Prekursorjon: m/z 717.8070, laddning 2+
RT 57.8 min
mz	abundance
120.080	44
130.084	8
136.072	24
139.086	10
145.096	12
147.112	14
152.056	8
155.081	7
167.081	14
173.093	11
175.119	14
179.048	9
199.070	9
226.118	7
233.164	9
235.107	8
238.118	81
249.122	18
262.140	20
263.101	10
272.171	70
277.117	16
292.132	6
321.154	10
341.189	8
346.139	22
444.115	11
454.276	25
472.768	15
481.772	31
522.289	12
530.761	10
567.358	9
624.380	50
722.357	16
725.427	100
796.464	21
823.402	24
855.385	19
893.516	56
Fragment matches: 725.427 = y7-H3PO4 | 272.171 = y2 | 893.516 = y9-H3PO4 | 624.380 = y6-H3PO4 | 120.080 = imm(F) | 454.276 = y4-H3PO4 | 823.402 = y7 | 346.139 = b3-H3PO4 | 796.464 = y8-H3PO4 | 249.122 = a2 | 277.117 = b2 | 722.357 = y6 | 175.119 = y1 | 145.096 = int(AT-CO) | 444.115 = b3 | 173.093 = int(AT) | 530.761 = y10-H3PO4^2 | 567.358 = y5-H3PO4 | 341.189 = y3-H3PO4 | 155.081 = int(AT-H2O)
ID: FES(ph)PATGILS(ph)PR (0.99)
Modifications: phosphorylation on S3 and phosphorylation on S10 | Calculated mass: 1433.5993 Da | Precursor mass error: +0.1 ppm | Explained intensity: 63% | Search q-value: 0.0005 | Protein: E3 SUMO-protein ligase RanBP2 (RANBP2, P49792) | Protein positions: 946-957 | Species: Homo sapiens | Observed mass: 1433.599 Da

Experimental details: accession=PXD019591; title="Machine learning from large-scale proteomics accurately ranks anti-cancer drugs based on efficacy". Taxonomy: Homo sapiens. The sample: material: cancer cell line. Digest: trypsin. What were the spectra measured on? Q Exactive Plus.